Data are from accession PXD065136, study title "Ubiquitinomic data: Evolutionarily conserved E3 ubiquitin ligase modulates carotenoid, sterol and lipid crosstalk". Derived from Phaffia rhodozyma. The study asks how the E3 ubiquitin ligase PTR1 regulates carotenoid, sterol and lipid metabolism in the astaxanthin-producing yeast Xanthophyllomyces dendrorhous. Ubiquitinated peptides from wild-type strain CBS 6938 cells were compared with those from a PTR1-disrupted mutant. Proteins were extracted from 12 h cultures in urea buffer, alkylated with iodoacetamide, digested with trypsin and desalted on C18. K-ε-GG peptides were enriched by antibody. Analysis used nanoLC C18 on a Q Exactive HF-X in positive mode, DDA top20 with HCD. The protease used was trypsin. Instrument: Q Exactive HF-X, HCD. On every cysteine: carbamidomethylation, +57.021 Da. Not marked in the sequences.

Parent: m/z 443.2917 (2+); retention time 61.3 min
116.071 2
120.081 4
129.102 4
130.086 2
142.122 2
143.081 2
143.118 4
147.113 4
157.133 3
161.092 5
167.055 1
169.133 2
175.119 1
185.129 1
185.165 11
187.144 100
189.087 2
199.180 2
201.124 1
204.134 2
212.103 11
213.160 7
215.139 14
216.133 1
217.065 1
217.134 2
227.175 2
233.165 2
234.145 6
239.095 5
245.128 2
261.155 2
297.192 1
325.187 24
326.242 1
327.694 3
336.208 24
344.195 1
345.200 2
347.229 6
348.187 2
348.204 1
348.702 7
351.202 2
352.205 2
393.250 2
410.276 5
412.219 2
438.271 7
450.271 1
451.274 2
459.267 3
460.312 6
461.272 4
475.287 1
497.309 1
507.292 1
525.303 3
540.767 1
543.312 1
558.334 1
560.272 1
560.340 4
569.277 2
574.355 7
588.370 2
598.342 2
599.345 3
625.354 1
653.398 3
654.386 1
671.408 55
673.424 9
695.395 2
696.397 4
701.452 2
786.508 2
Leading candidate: VLLVLSGGK
Match probability: 90%
Modifications: none; Chemical formula: C41H76N10O11; Calculated monoisotopic mass: 884.5695 Da; Mass error: -0.7 ppm; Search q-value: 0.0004; From protein: Phox/Bem1p (A0A0F7SX93); Protein positions: 591-599; Order not shown by the fragments: none
Identified fragments: 147.113 y1+ | 204.134 y2+ | 261.155 y3+ | 348.187 y4+ | 461.272 y5+ | 560.340 y6+ | 673.424 y7+ | 786.508 y8+ | 213.160 b2+ | 326.242 b3+ | 129.102 y1-H2O+ | 130.086 y1-NH3+ | 543.312 y6-NH3+ | 185.165 a2+
Likely co-fragmented peptide: TLPNLLSK [z=2] - 215.139 b2+ | 234.145 y2+ | 347.229 y3+ | 460.312 y4+ | 574.355 y5+ | 671.408 y6+